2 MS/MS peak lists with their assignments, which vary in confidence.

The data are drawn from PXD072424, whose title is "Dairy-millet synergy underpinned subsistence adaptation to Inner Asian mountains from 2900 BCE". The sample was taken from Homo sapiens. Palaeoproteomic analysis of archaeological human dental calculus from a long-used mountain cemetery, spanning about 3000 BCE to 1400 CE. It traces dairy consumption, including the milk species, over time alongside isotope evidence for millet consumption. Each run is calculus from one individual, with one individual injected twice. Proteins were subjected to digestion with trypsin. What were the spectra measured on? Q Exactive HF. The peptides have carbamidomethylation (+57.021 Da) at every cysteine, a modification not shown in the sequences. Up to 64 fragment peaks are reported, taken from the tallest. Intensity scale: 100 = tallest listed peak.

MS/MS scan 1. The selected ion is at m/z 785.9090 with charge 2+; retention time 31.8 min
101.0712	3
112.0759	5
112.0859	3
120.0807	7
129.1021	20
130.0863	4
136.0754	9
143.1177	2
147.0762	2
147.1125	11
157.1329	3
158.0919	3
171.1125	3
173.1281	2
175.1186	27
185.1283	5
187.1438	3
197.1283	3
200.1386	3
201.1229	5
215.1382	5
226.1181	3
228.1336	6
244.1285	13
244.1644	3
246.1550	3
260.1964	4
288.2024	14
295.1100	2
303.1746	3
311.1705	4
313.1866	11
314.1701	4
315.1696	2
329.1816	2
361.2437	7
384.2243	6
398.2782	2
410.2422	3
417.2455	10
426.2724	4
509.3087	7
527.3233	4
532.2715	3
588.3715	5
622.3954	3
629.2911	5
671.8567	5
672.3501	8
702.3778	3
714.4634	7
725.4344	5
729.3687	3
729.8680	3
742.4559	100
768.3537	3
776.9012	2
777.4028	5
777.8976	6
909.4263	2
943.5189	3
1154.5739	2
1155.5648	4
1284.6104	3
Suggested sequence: LNRQ(deam)N(deam)QIAVDEIR, 0.40; or LN(deam)RQ(deam)NQIAVDEIR, 0.30; or LN(deam)RQN(deam)QIAVDEIR, 0.15
The peaks do not settle the modification site.
Species: Homo sapiens
Assignments (top candidate): 175.12 [y1], 288.20 [y2], 313.19 [internal-QIA], 417.25 [y3], 672.35 [y11^2], 777.90 [precursor-NH3^2 M+1], 228.13 [b2], 777.40 [precursor-NH3^2], 158.09 [y1-NH3], 532.27 [y4], 729.87 [y12^2 M+1], 943.52 [y8], 101.07 [imm(Q)], 729.37 [y12^2], 200.14 [a2], 702.38 [y6], 112.09 [imm(R-NH3)], 776.90 [precursor-H2O^2], 1154.57 [b10]

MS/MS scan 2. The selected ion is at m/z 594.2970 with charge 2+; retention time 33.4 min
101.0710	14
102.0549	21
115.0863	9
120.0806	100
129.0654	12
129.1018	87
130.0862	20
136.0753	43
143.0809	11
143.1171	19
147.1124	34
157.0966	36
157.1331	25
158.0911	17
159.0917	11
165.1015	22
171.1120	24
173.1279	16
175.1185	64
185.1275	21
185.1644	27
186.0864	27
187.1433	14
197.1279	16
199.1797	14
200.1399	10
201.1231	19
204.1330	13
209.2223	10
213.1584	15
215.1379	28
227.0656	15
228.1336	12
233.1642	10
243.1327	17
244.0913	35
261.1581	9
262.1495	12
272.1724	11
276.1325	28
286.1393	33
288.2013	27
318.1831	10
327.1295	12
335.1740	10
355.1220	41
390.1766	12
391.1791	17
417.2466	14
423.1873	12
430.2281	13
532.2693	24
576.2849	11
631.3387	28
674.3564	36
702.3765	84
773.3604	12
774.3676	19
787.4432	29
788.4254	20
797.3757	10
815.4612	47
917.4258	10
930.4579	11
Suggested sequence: QN(deam)Q(deam)IAVDEIR, 0.50; or Q(deam)N(deam)QIAVDEIR, 0.25; or Q(deam)NQ(deam)IAVDEIR, 0.15; or QN(deam)QIAVDEIR with an M+1 precursor, 0.05
Species: Homo sapiens
Assignments (top candidate): 702.38 [y6], 175.12 [y1], 815.46 [y7], 355.12 [b3-H2O], 244.09 [b2], 286.14 [internal-AVD], 631.34 [y5], 288.20 [y2], 532.27 [y4], 102.05 [imm(E)], 158.09 [y1-NH3], 227.07 [b2-NH3], 101.07 [a1], 417.25 [y3]